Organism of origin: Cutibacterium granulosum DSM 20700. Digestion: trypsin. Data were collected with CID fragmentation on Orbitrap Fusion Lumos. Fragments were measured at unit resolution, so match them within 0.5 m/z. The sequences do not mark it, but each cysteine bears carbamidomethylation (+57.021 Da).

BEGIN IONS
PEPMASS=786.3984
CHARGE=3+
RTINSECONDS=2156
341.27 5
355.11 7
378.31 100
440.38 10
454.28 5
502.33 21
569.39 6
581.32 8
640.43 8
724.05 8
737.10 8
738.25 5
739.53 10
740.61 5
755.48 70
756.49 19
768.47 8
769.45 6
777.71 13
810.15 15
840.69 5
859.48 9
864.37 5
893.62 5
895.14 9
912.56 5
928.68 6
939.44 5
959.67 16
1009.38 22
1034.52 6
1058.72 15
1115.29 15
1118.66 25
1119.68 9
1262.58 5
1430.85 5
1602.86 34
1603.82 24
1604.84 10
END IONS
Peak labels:
y4 502.33
y6 755.48
y6(2+) 378.31
y13(2+) 724.05
y15(2+) 810.15
y16(2+) 859.48
y17(2+) 895.14
y18(2+) 959.67
y19(2+) 1009.38
y20(2+) 1058.72
y21(2+) 1115.29
b3 341.27
b4 440.38
b5 569.39
b6 640.43
b7 739.53
b8 840.69
b14 1430.85
b16 1602.86
b18(2+) 928.68
b9-H2O 893.62
b7 M+1 740.61
y6 M+1 756.49
b16 M+1 1603.82
Candidate sequences:
1) KLVVEAVTASGEMDGDPRPTER (confidence 99%)
Modified residues: none | Monoisotopic mass: 2356.1693 Da | Matched intensity: 77% | Measured neutral mass: 2356.173 Da